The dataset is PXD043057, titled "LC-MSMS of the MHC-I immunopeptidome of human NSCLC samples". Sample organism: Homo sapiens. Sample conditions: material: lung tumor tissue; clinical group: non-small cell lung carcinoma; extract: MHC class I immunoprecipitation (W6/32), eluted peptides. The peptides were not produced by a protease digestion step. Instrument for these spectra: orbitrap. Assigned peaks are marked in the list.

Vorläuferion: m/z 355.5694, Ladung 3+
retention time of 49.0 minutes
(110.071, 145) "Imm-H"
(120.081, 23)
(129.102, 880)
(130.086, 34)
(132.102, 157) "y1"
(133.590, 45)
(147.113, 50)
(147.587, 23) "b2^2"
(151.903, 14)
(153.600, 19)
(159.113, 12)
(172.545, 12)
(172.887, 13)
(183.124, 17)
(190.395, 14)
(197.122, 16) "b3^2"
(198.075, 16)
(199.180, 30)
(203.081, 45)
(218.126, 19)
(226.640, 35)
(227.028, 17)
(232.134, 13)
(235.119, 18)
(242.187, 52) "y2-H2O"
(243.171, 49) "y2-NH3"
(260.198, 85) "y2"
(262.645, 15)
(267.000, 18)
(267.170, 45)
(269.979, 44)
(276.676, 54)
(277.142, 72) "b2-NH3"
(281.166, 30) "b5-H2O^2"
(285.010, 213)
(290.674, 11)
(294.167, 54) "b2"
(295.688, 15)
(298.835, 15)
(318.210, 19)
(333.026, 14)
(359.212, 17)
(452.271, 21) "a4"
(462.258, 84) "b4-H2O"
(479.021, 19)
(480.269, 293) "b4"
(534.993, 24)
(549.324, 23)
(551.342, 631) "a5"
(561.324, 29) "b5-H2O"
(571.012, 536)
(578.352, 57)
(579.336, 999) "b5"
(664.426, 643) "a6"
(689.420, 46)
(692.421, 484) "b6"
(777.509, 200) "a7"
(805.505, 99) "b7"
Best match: HRVSVILKL - 0.99
Mods: none
Formula: C49H89N15O11
Theoretical neutral mass: 1063.6866 Da
Error: -0.2 ppm
Intensity explained: 62%
Backbone bonds with an ion: 7 of 8
Residues the ladder does not order: H1-R2